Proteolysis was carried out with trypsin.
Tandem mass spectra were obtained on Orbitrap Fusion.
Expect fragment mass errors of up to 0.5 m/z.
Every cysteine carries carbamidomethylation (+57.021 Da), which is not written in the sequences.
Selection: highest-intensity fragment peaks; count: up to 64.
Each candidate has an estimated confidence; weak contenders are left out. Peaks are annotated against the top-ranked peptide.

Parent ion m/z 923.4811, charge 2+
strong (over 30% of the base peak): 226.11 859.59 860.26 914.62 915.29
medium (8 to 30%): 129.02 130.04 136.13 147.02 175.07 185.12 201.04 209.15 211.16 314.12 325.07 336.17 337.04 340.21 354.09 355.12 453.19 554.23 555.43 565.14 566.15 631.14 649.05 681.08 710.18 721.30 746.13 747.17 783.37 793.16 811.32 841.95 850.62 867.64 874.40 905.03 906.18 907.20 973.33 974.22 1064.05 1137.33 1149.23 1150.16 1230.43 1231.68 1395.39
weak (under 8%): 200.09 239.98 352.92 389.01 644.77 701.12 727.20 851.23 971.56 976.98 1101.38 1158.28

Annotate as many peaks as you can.
y(1): 147.02
y(4): 554.23
y(5): 710.18
y(8): 1101.38
y(9): 1230.43
y(12)++: 811.32
y(13)++: 859.59
b(2): 226.11
b(3): 354.09
b(4): 453.19
b(7): 874.40
y(1)-H2O: 129.02
b(2)-NH3: 209.15
b(3)-H2O: 336.17
b(3)-NH3: 337.04
b(6)-H2O: 727.20
prec-H2O++: 914.62
prec-NH3++: 915.29
imm(Y): 136.13

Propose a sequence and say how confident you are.
KPQVYEEYVRPYFK
Confidence: 99%

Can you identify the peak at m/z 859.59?
The ion y(13)++ gives the peak at m/z 859.59; it corresponds to the last 13 residues (PQVYEEYVRPYFK), charge 2+.

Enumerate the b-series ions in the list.
b2, b3, b4 and b7.

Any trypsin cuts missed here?
None present.

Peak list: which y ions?
y1, y4, y5, y8, y9, y12 and y13.